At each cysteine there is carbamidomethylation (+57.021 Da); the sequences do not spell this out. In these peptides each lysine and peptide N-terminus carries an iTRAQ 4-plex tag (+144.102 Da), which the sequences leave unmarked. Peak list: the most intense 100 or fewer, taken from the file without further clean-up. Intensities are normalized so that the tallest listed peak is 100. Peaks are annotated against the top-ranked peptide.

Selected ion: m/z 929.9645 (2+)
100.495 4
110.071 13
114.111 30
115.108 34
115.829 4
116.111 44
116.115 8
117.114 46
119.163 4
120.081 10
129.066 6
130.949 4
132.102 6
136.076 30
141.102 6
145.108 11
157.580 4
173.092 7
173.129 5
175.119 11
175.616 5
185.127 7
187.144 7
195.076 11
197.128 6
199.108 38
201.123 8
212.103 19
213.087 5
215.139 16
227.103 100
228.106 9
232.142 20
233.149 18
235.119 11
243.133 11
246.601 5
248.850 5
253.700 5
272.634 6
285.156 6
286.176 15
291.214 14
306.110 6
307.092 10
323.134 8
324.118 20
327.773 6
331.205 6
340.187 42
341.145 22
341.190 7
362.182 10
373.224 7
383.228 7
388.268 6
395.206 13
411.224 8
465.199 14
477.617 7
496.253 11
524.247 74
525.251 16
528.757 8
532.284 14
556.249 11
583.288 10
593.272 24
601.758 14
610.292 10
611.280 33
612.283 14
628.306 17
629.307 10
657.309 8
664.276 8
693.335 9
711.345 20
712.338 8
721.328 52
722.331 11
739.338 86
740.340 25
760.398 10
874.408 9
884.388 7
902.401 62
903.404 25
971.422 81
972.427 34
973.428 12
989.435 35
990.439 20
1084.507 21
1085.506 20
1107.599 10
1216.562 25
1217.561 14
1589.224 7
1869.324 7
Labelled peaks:
132.10	y1
233.15	y2
232.14	b1
395.21	b2
524.25	b3
611.28	b4
739.34	b5
902.40	b6
989.44	b7
1216.56	b9
215.14	y2-H2O
286.18	y3-H2O
593.27	b4-H2O
721.33	b5-H2O
884.39	b6-H2O
971.42	b7-H2O
1084.51	b8-H2O
496.25	a3
583.29	a4
711.35	a5
874.41	a6
173.09	int AT
173.13	int SI-CO
185.13	int LA
199.11	int PE-CO
201.12	int SI
212.10	int NP
227.10	int PE
243.13	int EL
323.13	int NPE-H2O
340.19	int PEL
341.15	int NPE
411.22	int PELA
136.08	imm. Y
145.11	tag ion
114.11	tag reporter
115.11	tag reporter
116.11	tag reporter
116.12	tag reporter
117.11	tag reporter
228.11	int PE 13C
341.19	int PEL 13C
525.25	b3 13C
612.28	b4 13C
722.33	b5-H2O 13C
740.34	b5 13C
903.40	b6 13C
972.43	b7-H2O 13C
973.43	b7-H2O 13C2
990.44	b7 13C
1085.51	b8-H2O 13C
1217.56	b9 13C
Assignment: SYESQYSINPELATL (99%)
Mods: only the fixed ones
Matched intensity: 77%
Bond coverage: 10 of 14
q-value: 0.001
Protein match: Equatorin (Eqtn, Q9D9V2)
Position in protein: 217-231
Taxon: Mus musculus
Measured neutral mass: 1857.914 Da
Termini: one end was not made by the enzyme

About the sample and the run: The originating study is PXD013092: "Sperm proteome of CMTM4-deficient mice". The sample was taken from Mus musculus. Experimental condition: material: sperm; itraq mix: Cmtm4 knockout and wild type. For digestion, trypsin was used. These spectra were measured on Q Exactive.